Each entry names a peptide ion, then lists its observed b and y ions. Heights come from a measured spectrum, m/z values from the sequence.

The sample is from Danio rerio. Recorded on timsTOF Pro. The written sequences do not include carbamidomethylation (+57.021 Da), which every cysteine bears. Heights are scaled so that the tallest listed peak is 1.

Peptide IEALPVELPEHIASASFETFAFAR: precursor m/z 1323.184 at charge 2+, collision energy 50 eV
1554.770	0.103 (y14);
1499.810	0.115 (b14);
1417.711	0.287 (y13);
1341.741	0.115 (b12);
1304.627	0.241 (y12);
1233.590	0.310 (y11);
1228.657	0.644 (b11);
1146.558	0.448 (y10);
1091.598	0.103 (b10);
1075.521	0.460 (y9);
988.489	0.299 (y8);
865.503	0.586 (b8);
841.420	0.460 (y7);
752.419	1.000 (b7);
712.378	0.230 (y6);
623.376	0.885 (b6);
611.330	0.517 (y5);
524.308	0.862 (b5);
464.262	0.287 (y4);
427.255	0.414 (b4);
393.224	0.609 (y3);
314.171	0.828 (b3);
246.156	0.356 (y2);
243.134	0.782 (b2)

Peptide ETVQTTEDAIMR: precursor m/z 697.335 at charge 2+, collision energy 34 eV
1163.573	0.264 (y10);
1088.511	0.292 (b10);
1064.504	0.278 (y9);
975.427	0.486 (b9);
936.445	0.167 (y8);
835.398	0.736 (y7);
734.350	0.597 (y6);
660.320	0.653 (b6);
605.308	0.736 (y5);
559.272	0.264 (b5);
490.281	0.250 (y4);
458.225	0.542 (b4);
419.243	1.000 (y3);
330.166	0.625 (b3);
306.159	0.278 (y2);
231.098	0.514 (b2)

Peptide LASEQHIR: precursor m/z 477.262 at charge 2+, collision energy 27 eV
840.432	0.324 (y7);
769.395	1.000 (y6);
682.363	0.704 (y5);
666.321	0.083 (b6);
553.320	0.102 (y4);
425.262	0.824 (y3);
401.203	0.204 (b4);
288.203	0.426 (y2)

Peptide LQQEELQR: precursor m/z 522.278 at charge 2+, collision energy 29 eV
930.464	0.143 (y7);
802.405	0.540 (y6);
674.347	1.000 (y5);
545.304	0.159 (y4);
416.262	0.143 (y3)

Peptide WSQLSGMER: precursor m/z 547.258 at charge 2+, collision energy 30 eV
907.430	0.586 (y8);
820.398	0.375 (y7);
692.340	0.379 (y6);
602.293	0.154 (b5);
579.255	1.000 (y5);
515.261	0.075 (b4);
492.223	0.354 (y4);
435.202	0.118 (y3);
402.177	0.032 (b3);
304.162	0.189 (y2);
274.119	0.193 (b2)

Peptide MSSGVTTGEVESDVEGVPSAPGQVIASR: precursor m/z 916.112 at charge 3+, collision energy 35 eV
1238.685	0.115 (y13);
1181.664	0.041 (y12);
1092.543	0.058 (y22^2+);
1082.595	0.407 (y11);
1078.472	0.111 (b11);
985.543	0.037 (y10);
949.430	0.115 (b10);
898.510	0.309 (y9);
850.361	0.214 (b9);
834.931	0.041 (y17^2+);
827.473	0.165 (y8);
721.319	0.161 (b8);
673.399	0.177 (y6);
664.297	0.181 (b7);
619.846	0.144 (y13^2+);
591.336	0.173 (y12^2+);
563.249	0.095 (b6);
545.341	0.041 (y5);
541.801	1.000 (y11^2+);
462.202	0.177 (b5);
449.759	0.181 (y9^2+);
446.272	0.156 (y4);
414.240	0.062 (y8^2+);
333.188	0.181 (y3);
306.112	0.095 (b3)

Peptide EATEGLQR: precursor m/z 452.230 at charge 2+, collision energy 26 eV
774.410	0.185 (y7);
703.373	0.895 (y6);
602.326	0.395 (y5);
473.283	1.000 (y4);
431.177	0.790 (b4);
416.262	0.253 (y3);
303.178	0.056 (y2)

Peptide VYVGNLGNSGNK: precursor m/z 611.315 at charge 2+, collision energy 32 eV
1122.554	0.088 (y11);
961.474	0.195 (b10);
959.490	0.101 (y10);
860.422	0.606 (y9);
817.420	0.034 (b8);
803.401	0.259 (y8);
689.358	0.421 (y7);
646.356	0.168 (b6);
576.274	1.000 (y6);
533.272	0.030 (b5);
519.252	0.192 (y5);
419.229	0.034 (b4);
405.209	0.121 (y4);
362.207	0.118 (b3);
318.177	0.283 (y3);
263.139	0.812 (b2);
261.156	0.131 (y2)

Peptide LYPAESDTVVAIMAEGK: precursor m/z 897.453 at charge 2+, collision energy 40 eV
1349.662	0.159 (y13);
1220.619	0.143 (y12);
1146.568	0.190 (b11);
1133.587	0.333 (y11);
1018.560	0.571 (y10);
976.462	1.000 (b9);
917.512	0.746 (y9);
877.394	0.587 (b8);
818.444	0.476 (y8);
776.346	0.508 (b7);
719.376	0.603 (y7);
661.319	0.365 (b6);
648.339	0.762 (y6);
574.287	0.460 (b5);
535.254	0.428 (y5);
404.214	0.730 (y4);
374.207	0.222 (b3);
333.177	0.508 (y3);
277.155	0.540 (b2);
204.134	0.460 (y2)

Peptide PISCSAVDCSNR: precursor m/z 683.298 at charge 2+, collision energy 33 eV
1155.452	0.171 (y10);
1068.420	0.305 (y9);
908.389	1.000 (y8);
830.371	0.181 (b8);
821.357	0.419 (y7);
750.320	0.448 (y6);
715.344	0.095 (b7);
651.252	0.657 (y5);
616.276	0.190 (b6);
545.239	0.219 (b5);
536.225	0.457 (y4);
458.207	0.257 (b4);
376.194	0.533 (y3);
298.176	0.295 (b3);
211.144	0.390 (b2)

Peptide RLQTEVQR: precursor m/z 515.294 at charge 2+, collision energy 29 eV
873.479	0.912 (y7);
855.468	0.471 (b7);
760.395	0.329 (y6);
727.410	1.000 (b6);
632.336	0.059 (y5);
628.341	0.741 (b5);
531.289	0.306 (y4);
499.299	0.300 (b4);
402.246	0.523 (y3);
398.251	0.300 (b3);
303.178	0.241 (y2);
270.192	0.288 (b2);
175.119	0.365 (y1)

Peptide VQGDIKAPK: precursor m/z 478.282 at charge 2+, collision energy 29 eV
856.489	0.385 (y8);
809.452	0.183 (b8);
728.430	0.908 (y7);
712.399	0.174 (b7);
671.409	0.771 (y6);
641.362	0.101 (b6);
556.382	0.816 (y5);
513.267	0.431 (b5);
443.298	0.633 (y4);
400.183	0.413 (b4);
315.203	1.000 (y3);
285.156	0.293 (b3);
244.166	0.578 (y2);
228.134	0.248 (b2)

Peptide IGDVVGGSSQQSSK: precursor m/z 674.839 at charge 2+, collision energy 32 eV
1235.586	0.180 (y13);
1178.565	0.051 (y12);
1115.533	0.112 (b12);
1063.538	0.062 (y11);
1028.501	0.112 (b11);
964.469	0.584 (y10);
900.442	0.051 (b10);
865.401	1.000 (y9);
808.380	0.051 (y8);
751.358	0.354 (y7);
685.352	0.354 (b8);
664.326	0.281 (y6);
598.320	0.326 (b7);
577.294	0.208 (y5);
484.277	0.348 (b5);
449.235	0.169 (y4);
385.208	0.208 (b4);
321.177	0.264 (y3);
286.140	0.051 (b3)